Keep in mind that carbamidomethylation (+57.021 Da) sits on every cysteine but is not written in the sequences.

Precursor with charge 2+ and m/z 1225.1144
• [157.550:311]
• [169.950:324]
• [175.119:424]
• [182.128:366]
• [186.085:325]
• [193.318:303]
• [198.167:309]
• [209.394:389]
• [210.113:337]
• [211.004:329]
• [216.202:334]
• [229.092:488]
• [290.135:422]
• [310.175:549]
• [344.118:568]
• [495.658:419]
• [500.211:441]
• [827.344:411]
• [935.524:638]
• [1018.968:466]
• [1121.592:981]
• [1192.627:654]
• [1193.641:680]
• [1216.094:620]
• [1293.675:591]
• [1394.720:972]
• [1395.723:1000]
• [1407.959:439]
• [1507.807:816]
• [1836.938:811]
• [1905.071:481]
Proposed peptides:
* GVNNDISNQLTTAGELRVGAEYK (confidence 90%)
Elemental formula: C103H169N31O38 | Explained intensity: 53% | Cleavages seen: 9 of 22 | Protein: Membrane protein involved in aromatic hydrocarbon degradation (Fjoh_4941, A5FA29) | Position in protein: 396-418 | Protein's organism: Flavobacterium johnsoniae | Order not shown by the fragments: G1-D5, S7-Q9, G14-E15, L16-E21, Y22-K23
Peak labels: 310.175: y2, 935.524: y8, 1121.592: y10, 1192.627: y11, 1293.675: y12, 1394.720: y13, 1507.807: y14, 1836.938: y17, 500.211: b5, 229.092: internal-NN, 344.118: internal-NND, 1395.723: y13 M+1

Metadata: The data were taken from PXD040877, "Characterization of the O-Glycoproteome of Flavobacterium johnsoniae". The origin of the sample is Flavobacterium johnsoniae UW101. Sample details: strain: UW101; extract: SDS-PAGE gel bands, trypsin digest. The enzyme used for digestion was trypsin. Note that the instrument was Orbitrap Fusion Lumos.